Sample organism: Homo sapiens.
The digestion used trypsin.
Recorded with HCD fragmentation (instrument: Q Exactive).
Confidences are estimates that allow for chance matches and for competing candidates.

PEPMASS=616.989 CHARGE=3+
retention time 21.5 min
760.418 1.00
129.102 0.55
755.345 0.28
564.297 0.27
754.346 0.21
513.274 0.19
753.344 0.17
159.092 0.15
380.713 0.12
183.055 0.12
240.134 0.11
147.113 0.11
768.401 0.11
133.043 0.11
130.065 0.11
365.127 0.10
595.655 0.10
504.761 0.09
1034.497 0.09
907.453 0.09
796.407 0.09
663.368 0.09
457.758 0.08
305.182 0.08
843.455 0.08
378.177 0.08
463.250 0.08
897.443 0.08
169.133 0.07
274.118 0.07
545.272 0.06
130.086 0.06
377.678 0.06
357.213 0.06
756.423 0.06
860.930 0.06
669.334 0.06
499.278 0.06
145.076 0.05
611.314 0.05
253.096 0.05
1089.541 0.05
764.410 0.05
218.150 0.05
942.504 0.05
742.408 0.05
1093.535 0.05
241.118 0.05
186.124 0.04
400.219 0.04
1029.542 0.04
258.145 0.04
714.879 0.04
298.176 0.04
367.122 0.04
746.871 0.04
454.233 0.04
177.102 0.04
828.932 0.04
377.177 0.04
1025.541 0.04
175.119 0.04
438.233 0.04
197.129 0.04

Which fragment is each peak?
m/z 147.113: y1
m/z 218.150: y2
m/z 305.182: y3
m/z 463.250: y5
m/z 564.297: y6
m/z 663.368: y7
m/z 760.418: y8
m/z 380.713: y8++
m/z 907.453: y9
m/z 454.233: y9++
m/z 1093.535: y10
m/z 746.871: y14++
m/z 796.407: y15++
m/z 860.930: y16++
m/z 258.145: b2
m/z 357.213: b3
m/z 756.423: b7
m/z 942.504: b8
m/z 1089.541: b9
m/z 545.272: b9++
m/z 129.102: y1-H2O
m/z 130.086: y1-NH3
m/z 742.408: y8-H2O
m/z 843.455: y9-CH4SO
m/z 1029.542: y10-CH4SO
m/z 714.879: y14-CH4SO++
m/z 764.410: y15-CH4SO++
m/z 828.932: y16-CH4SO++
m/z 240.134: b2-H2O
m/z 241.118: b2-NH3
m/z 1025.541: b9-CH4SO
m/z 595.655: precursor-CH4SO+++
m/z 611.314: precursor-NH3+++
m/z 169.133: int(PV-CO)
m/z 186.124: int(GK)
m/z 197.129: int(PV)
m/z 298.176: int(PVT)
m/z 400.219: int(VGKD)
m/z 159.092: imm(W)

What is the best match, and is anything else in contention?
KEVGKDVWM(+15.99)PVTSASAK (high, 99%)

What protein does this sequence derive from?
Titin (TTN, Q8WZ42), residues 17879 to 17895.